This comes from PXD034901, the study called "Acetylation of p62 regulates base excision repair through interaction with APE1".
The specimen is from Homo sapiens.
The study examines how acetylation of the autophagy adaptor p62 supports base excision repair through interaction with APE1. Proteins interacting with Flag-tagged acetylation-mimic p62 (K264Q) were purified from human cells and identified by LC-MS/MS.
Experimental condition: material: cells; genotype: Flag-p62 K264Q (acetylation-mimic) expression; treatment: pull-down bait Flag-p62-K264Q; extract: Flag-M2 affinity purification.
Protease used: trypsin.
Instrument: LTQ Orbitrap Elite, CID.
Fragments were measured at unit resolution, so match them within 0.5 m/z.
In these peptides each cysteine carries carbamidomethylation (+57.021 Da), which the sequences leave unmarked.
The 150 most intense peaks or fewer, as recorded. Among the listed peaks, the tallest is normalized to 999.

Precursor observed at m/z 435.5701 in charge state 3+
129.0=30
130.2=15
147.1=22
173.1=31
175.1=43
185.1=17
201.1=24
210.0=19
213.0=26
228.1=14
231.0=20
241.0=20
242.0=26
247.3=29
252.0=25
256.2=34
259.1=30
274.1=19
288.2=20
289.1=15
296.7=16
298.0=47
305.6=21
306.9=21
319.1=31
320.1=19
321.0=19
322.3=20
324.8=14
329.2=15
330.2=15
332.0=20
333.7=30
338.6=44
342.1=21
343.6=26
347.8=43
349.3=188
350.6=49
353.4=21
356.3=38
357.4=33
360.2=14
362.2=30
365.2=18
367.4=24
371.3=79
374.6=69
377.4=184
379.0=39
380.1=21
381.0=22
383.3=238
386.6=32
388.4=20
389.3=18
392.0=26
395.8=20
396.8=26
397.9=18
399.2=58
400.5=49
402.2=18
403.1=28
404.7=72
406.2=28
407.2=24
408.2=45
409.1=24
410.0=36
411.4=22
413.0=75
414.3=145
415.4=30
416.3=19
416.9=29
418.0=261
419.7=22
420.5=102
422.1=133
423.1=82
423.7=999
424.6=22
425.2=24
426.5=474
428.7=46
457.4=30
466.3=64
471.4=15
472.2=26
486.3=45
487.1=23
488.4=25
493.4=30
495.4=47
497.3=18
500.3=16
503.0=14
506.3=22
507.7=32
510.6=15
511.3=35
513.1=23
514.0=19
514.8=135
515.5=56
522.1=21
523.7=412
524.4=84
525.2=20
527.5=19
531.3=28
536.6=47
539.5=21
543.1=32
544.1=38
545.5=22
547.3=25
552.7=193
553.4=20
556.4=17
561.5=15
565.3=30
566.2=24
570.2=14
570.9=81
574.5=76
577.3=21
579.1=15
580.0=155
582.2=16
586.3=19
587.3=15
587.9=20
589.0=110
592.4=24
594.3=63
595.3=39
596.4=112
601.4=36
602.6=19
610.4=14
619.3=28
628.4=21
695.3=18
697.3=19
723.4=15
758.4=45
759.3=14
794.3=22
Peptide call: (+27.99)-ETGEHLVHVKK (85%)
Modified residues: formylation on the N-terminus; Formula: C57H93N17O18; Calculated mass: 1303.6884 Da; Mass error: +0.0 ppm; Share of listed intensity explained: 15%; Bond coverage: 4 of 10; Organism: Homo sapiens; Precursor neutral mass: 1303.688 Da; Stretches of unproven order: G3-V7, H8-K10
Marked peaks: 147.1 -> y1, 511.3 -> y4, 523.7 -> y9^2, 383.3 -> y10^3, 259.1 -> b2, 794.3 -> b7, 580.0 -> b10^2, 514.8 -> y9-H2O^2, 570.9 -> b10-H2O^2